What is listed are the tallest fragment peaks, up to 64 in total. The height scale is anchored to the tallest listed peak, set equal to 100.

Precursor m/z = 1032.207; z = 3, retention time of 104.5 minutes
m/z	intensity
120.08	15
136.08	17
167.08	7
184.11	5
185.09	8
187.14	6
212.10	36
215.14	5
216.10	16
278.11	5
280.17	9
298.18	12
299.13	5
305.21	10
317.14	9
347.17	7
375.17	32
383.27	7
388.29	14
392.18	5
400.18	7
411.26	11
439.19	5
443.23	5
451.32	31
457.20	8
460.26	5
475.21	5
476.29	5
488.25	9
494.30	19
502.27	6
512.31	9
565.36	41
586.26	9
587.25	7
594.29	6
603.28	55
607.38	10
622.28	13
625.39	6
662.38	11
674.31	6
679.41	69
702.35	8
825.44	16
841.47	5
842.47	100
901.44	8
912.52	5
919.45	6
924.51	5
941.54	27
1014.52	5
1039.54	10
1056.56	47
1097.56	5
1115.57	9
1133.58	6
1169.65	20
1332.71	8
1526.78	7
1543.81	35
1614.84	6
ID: SQTTGFPSLITIFSAPNYLDVYNNK(tmtpro), firm
Modifications: a TMTpro tag on K25
Molecular formula: C136[13C]7H217N31[15N]2O43
Calculated mass: 3093.5984 Da
Intensity explained: 87%
Cleavages seen: 16 of 24
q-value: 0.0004
Residues the ladder does not order: S1-Q2, T4-G5, P7-L9, I10-T11, I12-S14, P16-N17
Ions assigned: {"120.08": "immonium F", "136.08": "immonium Y", "167.08": "internal PS-H2O", "184.11": "internal PN-CO", "185.09": "internal PS", "187.14": "internal IT-CO", "212.10": "internal PN", "215.14": "internal IT", "216.10": "b2", "278.11": "internal NY", "280.17": "internal PSL-H2O", "298.18": "internal PSL", "299.13": "b3-H2O", "305.21": "cleaved tag", "317.14": "b3", "375.17": "internal PNY", "400.18": "b4-H2O", "411.26": "internal PSLI", "451.32": "y1", "457.20": "b5-H2O", "475.21": "b5", "488.25": "internal PNYL", "512.31": "internal PSLIT", "565.36": "y2", "594.29": "a6", "603.28": "internal PNYLD", "622.28": "b6", "625.39": "internal PSLITI", "662.38": "y3-NH3", "679.41": "y3", "702.35": "internal PNYLDV", "825.44": "y4-NH3", "842.47": "y4", "901.44": "b9-H2O", "919.45": "b9", "924.51": "y5-NH3", "941.54": "y5", "1014.52": "b10-H2O", "1039.54": "y6-NH3", "1056.56": "y6", "1115.57": "b11-H2O", "1133.58": "b11", "1169.65": "y7", "1332.71": "y8", "1526.78": "y10-NH3", "1543.81": "y10", "1614.84": "y11"}

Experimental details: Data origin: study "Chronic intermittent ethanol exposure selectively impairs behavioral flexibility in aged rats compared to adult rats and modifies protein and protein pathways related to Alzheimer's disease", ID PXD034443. The sample analysed here came from Rattus norvegicus. Recorded for this sample: material: hippocampus; time: young adult (8 weeks old at start); tmt mix: ethanol gavage and water gavage rats; fraction: 16. Peptides were generated by digestion with trypsin. Run on Q Exactive HF.